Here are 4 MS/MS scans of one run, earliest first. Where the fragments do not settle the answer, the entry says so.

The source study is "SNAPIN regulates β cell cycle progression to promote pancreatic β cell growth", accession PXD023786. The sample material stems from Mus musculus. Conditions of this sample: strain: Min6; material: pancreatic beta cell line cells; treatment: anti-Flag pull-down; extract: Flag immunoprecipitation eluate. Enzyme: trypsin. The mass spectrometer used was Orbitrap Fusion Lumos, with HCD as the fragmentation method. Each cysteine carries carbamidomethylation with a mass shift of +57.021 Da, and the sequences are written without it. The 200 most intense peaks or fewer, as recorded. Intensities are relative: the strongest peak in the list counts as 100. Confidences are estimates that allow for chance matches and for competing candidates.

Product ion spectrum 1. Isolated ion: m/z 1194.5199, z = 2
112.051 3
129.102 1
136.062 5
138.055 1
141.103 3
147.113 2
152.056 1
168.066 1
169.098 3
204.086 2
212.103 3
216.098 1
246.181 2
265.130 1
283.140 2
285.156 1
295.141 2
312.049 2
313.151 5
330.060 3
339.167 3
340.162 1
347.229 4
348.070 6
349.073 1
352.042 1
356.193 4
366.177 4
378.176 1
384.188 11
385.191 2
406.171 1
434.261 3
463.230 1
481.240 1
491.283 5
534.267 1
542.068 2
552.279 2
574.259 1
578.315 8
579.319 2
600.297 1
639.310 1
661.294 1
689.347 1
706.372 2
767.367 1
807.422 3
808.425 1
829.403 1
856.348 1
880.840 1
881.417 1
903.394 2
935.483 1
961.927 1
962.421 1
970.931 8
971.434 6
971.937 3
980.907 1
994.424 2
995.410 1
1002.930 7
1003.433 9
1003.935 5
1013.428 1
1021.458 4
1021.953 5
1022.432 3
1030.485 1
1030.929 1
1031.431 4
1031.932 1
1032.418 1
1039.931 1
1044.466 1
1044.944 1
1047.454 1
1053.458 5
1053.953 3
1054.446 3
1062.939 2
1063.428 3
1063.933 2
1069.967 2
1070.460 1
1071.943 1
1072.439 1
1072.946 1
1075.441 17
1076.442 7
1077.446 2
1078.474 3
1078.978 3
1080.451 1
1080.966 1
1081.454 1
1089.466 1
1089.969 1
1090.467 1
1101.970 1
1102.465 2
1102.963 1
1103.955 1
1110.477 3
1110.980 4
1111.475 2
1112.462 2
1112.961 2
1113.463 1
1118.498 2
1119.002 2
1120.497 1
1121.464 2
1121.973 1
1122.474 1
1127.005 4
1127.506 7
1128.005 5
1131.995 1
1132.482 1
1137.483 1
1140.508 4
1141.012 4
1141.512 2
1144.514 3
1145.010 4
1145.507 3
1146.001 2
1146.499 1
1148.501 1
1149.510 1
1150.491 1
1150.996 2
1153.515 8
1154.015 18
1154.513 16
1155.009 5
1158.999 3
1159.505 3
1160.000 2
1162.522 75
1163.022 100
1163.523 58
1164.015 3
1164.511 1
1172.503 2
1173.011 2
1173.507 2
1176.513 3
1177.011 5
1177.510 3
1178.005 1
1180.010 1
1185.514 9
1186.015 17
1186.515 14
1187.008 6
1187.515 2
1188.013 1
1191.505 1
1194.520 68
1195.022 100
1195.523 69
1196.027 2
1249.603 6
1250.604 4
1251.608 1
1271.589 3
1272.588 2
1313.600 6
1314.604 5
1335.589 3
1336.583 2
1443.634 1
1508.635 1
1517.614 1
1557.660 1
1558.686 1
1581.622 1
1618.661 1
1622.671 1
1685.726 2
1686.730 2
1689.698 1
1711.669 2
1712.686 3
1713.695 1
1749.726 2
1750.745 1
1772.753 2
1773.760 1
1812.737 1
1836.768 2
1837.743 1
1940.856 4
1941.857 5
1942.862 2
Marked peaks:
y(1)	147.11
y(2)	246.18
y(3)	347.23
y(4)	434.26
y(5)	491.28
y(6)	578.32
y(7)	706.37
y(8)	807.42
y(9)	935.48
y(13)	1313.60
y(18)	1749.73
y(19)	1836.77
y(21) 2+	1002.93
y(22) 2+	1053.46
y(23) 2+	1110.48
y(24) 2+	1159.00
b(2)	169.10
b(3)	283.14
b(4)	384.19
b(5)	481.24
b(6)	552.28
b(7)	639.31
b(9)	767.37
b(10)	881.42
b(12)	1075.44
b(17)	1581.62
y(1)-H2O	129.10
y(7)-NH3	689.35
y(13)-CH4SO	1249.60
y(15)-CH4SO	1443.63
y(18)-CH4SO	1685.73
y(21)-CH4SO	1940.86
y(21)-CH4SO 2+	970.93
y(21)-NH3 2+	994.42
y(22)-CH4SO 2+	1021.46
y(22)-NH3 2+	1044.94
y(23)-CH4SO 2+	1078.47
y(23)-NH3 2+	1101.97
y(24)-CH4SO 2+	1127.01
y(24)-NH3 2+	1150.49
b(3)-H2O	265.13
b(4)-H2O	366.18
b(5)-H2O	463.23
b(6)-H2O	534.27
b(17)-CH4SO	1517.61
b(18)-CH4SO	1618.66
a(2)	141.10
a(4)	356.19
a(12)	1047.45
p-CH4SO 2+	1162.52
p-H2O 2+	1185.51
p-NH3 2+	1186.02
p 2+	1194.52
int ASG	216.10
int PNT-H2O	295.14
int PNT	313.15
b(4) M+1	385.19
y(6) M+1	579.32
y(8) M+1	808.43
y(21)-CH4SO 2+ M+1	971.43
y(21)-CH4SO 2+ M+2	971.94
y(21) 2+ M+1	1003.43
y(21) 2+ M+2	1003.94
y(22)-CH4SO 2+ M+1	1021.95
y(22) 2+ M+1	1053.95
y(22) 2+ M+2	1054.45
b(12) M+1	1076.44
b(12) M+2	1077.45
y(23)-CH4SO 2+ M+1	1078.98
y(23)-NH3 2+ M+1	1102.47
y(23)-NH3 2+ M+2	1102.96
y(23) 2+ M+1	1110.98
y(23) 2+ M+2	1111.48
y(24)-CH4SO 2+ M+1	1127.51
y(24)-CH4SO 2+ M+2	1128.01
y(24)-NH3 2+ M+1	1151.00
y(24) 2+ M+1	1159.51
y(24) 2+ M+2	1160.00
p-CH4SO 2+ M+1	1163.02
p-CH4SO 2+ M+2	1163.52
p-CH4SO 2+ M+3	1164.02
p-NH3 2+ M+1	1186.52
p-NH3 2+ M+2	1187.01
p-NH3 2+ M+3	1187.52
p 2+ M+1	1195.02
p 2+ M+2	1195.52
p 2+ M+3	1196.03
y(13)-CH4SO M+1	1250.60
y(13)-CH4SO M+2	1251.61
y(13) M+1	1314.60
y(18)-CH4SO M+1	1686.73
y(21)-CH4SO M+1	1941.86
y(21)-CH4SO M+2	1942.86
Leading candidate: APNTPASGANGDGSM[Oxidation]SQTQSGSTVK with a sodium ion in place of a proton (+21.982 Da); the site is not settled, probable
Protein's organism: Achromobacter lyticus

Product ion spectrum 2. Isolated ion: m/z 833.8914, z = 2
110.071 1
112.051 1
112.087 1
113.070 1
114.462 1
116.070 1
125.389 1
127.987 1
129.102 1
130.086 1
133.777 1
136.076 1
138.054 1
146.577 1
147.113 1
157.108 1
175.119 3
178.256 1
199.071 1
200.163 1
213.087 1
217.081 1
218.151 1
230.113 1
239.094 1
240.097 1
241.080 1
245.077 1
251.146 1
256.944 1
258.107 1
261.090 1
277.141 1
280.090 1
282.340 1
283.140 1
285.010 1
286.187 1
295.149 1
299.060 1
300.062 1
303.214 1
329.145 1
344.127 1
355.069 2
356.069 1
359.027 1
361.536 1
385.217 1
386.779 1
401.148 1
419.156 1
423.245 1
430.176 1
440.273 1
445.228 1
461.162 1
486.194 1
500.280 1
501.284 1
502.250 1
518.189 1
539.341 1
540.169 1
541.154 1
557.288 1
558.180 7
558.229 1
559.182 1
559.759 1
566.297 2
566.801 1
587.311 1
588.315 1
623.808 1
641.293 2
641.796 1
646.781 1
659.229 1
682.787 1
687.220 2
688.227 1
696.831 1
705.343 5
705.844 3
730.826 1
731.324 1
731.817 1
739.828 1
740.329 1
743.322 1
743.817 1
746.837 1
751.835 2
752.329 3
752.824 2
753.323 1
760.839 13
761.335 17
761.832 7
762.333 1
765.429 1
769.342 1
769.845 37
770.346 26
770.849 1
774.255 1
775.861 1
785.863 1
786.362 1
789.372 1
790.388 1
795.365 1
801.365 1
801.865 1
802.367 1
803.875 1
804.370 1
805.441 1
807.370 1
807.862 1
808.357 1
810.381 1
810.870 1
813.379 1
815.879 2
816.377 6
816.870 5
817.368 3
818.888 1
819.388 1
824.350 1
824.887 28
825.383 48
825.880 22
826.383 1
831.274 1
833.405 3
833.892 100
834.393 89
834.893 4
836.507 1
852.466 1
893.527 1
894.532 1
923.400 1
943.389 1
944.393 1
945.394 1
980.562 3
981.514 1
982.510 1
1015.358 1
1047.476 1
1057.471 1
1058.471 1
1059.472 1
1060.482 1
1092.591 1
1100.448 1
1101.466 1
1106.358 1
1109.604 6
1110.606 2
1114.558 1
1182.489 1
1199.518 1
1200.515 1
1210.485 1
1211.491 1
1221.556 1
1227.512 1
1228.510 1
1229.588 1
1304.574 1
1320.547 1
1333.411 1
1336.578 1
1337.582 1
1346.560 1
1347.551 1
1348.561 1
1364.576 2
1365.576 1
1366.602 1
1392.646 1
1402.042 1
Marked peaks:
y(1)	147.11
y(2)	303.21
y(3)	440.27
y(4)	539.34
y(7)	836.51
y(8)	893.53
y(9)	980.56
y(10)	1109.60
y(11) 2+	623.81
y(12) 2+	705.34
b(2)	258.11
b(4)	558.18
b(5)	687.22
b(6)	774.26
b(7)	831.27
b(9)	1015.36
b(11)	1227.51
b(12)	1364.58
b(12) 2+	682.79
b(13) 2+	760.84
y(1)-H2O	129.10
y(1)-NH3	130.09
y(2)-NH3	286.19
y(3)-NH3	423.25
y(11)-NH3	1229.59
y(12)-NH3	1392.65
y(12)-NH3 2+	696.83
b(2)-NH3	241.08
b(4)-H2O	540.17
b(4)-NH3	541.15
b(11)-NH3	1210.49
b(12)-H2O	1346.56
b(12)-NH3	1347.55
b(13)-H2O 2+	751.84
b(13)-NH3 2+	752.33
a(2)	230.11
a(5)	659.23
a(11)	1199.52
a(12)	1336.58
p-H2O 2+	824.89
p-NH3 2+	825.38
p 2+	833.89
int ES-H2O	199.07
int ES	217.08
int SGPS	329.15
imm. H	110.07
imm. R-NH3	112.09
imm. Y	136.08
b(4) M+1	559.18
b(5) M+1	688.23
y(12) 2+ M+1	705.84
b(13)-NH3 2+ M+1	752.82
b(13)-NH3 2+ M+2	753.32
b(13) 2+ M+1	761.34
b(13) 2+ M+2	761.83
b(13) 2+ M+3	762.33
p-NH3 2+ M+1	825.88
p-NH3 2+ M+2	826.38
p 2+ M+1	834.39
p 2+ M+2	834.89
y(8) M+1	894.53
y(10) M+1	1110.61
a(11) M+1	1200.52
b(11)-NH3 M+1	1211.49
b(11) M+1	1228.51
a(12) M+1	1337.58
b(12)-NH3 M+1	1348.56
b(12) M+1	1365.58
Leading candidate: QEYDESGPSIVHRK, carrying a sodium ion in place of a proton (+21.982 Da) at an undetermined site, probable

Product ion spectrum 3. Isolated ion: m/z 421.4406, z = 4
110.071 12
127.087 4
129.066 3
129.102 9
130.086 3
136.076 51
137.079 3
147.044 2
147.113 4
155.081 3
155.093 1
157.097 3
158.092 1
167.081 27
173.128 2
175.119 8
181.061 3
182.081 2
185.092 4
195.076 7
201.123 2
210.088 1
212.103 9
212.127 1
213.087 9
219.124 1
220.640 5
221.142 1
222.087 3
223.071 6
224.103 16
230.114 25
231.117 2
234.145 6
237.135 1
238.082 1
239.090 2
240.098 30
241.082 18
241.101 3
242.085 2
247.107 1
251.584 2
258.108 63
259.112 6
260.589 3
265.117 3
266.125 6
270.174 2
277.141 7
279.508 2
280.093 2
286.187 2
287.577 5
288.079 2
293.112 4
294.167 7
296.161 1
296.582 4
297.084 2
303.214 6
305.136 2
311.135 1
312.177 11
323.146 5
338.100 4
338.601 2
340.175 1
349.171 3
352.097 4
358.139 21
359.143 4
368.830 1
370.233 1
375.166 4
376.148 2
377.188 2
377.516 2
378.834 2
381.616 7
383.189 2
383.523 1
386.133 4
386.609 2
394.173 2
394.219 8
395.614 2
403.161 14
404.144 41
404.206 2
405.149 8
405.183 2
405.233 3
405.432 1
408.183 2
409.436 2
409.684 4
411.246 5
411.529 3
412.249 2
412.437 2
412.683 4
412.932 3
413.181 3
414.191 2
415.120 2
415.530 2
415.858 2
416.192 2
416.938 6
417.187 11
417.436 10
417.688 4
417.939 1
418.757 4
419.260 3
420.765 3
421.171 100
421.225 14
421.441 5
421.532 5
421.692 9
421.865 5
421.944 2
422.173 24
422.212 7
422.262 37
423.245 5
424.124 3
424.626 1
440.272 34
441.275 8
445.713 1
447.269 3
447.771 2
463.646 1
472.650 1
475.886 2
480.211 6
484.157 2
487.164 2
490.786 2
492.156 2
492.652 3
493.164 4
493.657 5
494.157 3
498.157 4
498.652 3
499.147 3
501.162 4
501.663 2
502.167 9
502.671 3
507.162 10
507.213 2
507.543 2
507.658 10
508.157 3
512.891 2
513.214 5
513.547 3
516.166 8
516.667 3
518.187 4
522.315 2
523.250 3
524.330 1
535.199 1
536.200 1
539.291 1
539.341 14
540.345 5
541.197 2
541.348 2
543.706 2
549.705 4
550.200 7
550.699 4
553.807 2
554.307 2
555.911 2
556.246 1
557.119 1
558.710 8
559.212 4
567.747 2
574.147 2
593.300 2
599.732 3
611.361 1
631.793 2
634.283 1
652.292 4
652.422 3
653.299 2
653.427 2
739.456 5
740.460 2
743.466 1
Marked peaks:
y(1)	147.11
y(2)	303.21
y(3)	440.27
y(3) 2+	220.64
y(4)	539.34
y(4) 2+	270.17
y(5)	652.42
y(6)	739.46
y(6) 2+	370.23
y(7) 2+	418.76
y(7) 3+	279.51
y(8) 2+	447.27
y(9) 2+	490.79
y(11) 2+	631.79
y(12) 3+	475.89
b(2)	258.11
b(4)	574.15
y(1)-H2O	129.10
y(1)-NH3	130.09
y(2)-NH3	286.19
y(3)-H2O	422.26
y(3)-NH3	423.25
y(3)-NH3 2+	212.13
y(4)-NH3	522.32
b(2)-H2O	240.10
b(2)-NH3	241.08
b(3)-H2O	403.16
b(3)-NH3	404.14
b(4)-NH3	557.12
a(2)	230.11
p-H2O 4+	416.94
p-NH3 4+	417.19
p 4+	421.44
int GP-CO	127.09
int GP	155.08
int PS-CO	157.10
int PS-H2O	167.08
int SI-CO	173.13
int PS	185.09
int SI	201.12
int VH	237.14
int EY-CO	265.12
int EY	293.11
int HR	294.17
imm. H	110.07
imm. Y	136.08
imm. Y M+1	137.08
y(3) 2+ M+1	221.14
a(2) M+1	231.12
b(2)-H2O M+1	241.10
b(2)-NH3 M+1	242.09
b(2) M+1	259.11
b(3)-NH3 M+1	405.15
p-NH3 4+ M+1	417.44
p-NH3 4+ M+2	417.69
p-NH3 4+ M+3	417.94
y(7) 2+ M+1	419.26
p 4+ M+1	421.69
p 4+ M+2	421.94
y(3) M+1	441.28
y(8) 2+ M+1	447.77
y(4) M+1	540.35
y(4) M+2	541.35
y(5) M+1	653.43
y(6) M+1	740.46
Leading candidate: QEYDESGPSIVHRK with a calcium ion in place of two protons (+37.947 Da); the site is not settled, probable

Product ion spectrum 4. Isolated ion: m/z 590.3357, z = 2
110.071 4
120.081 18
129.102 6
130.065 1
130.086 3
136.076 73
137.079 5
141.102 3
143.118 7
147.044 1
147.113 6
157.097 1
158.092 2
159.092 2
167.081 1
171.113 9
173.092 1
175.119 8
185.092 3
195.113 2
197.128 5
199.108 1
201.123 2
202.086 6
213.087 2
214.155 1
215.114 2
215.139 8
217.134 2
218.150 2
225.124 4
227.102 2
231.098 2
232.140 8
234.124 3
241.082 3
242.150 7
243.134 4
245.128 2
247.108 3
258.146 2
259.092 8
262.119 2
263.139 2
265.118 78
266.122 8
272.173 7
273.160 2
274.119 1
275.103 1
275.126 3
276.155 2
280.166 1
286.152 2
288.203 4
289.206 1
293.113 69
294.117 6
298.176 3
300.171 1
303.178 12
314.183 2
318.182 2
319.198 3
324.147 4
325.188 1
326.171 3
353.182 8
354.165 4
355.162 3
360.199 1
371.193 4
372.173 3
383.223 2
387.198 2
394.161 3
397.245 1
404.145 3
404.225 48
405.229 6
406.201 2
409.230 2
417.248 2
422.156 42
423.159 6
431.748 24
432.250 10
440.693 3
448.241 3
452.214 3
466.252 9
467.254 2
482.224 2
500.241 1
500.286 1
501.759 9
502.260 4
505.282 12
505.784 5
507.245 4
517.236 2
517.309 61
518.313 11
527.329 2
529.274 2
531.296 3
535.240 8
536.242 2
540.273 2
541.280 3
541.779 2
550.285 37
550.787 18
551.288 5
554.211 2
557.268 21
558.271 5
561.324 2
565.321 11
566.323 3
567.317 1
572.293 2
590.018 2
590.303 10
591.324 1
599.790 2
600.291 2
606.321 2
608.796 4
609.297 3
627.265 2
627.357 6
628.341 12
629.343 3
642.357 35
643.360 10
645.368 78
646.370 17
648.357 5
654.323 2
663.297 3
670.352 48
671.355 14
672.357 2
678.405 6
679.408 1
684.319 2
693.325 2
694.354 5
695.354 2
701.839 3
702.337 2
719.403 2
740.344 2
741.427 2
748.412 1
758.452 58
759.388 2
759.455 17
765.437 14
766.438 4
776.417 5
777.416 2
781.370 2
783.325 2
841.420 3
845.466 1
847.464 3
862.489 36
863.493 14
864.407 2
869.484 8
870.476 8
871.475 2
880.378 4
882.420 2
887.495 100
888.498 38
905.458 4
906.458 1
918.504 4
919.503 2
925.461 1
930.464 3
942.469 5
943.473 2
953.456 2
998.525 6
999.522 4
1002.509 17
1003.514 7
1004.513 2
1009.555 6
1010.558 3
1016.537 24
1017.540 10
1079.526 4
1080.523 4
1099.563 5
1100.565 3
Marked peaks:
y(1)	175.12
y(2)	272.17
y(3)	409.23
y(4)	466.25
y(5)	565.32
y(6)	678.41
y(7)	765.44
y(7) 2+	383.22
y(8)	862.49
y(8) 2+	431.75
y(9)	1009.56
y(9) 2+	505.28
b(2)	171.11
b(3)	318.18
y(1)-NH3	158.09
y(4)-H2O	448.24
y(7)-NH3	748.41
y(8)-NH3	845.47
b(3)-H2O	300.17
a(2)	143.12
imm. H	110.07
imm. F	120.08
y(8) 2+ M+1	432.25
y(4) M+1	467.25
y(9) 2+ M+1	505.78
y(5) M+1	566.32
y(6) M+1	679.41
y(7) M+1	766.44
y(8) M+1	863.49
y(9) M+1	1010.56
Leading candidate: AVFPSIVGHPR, uncertain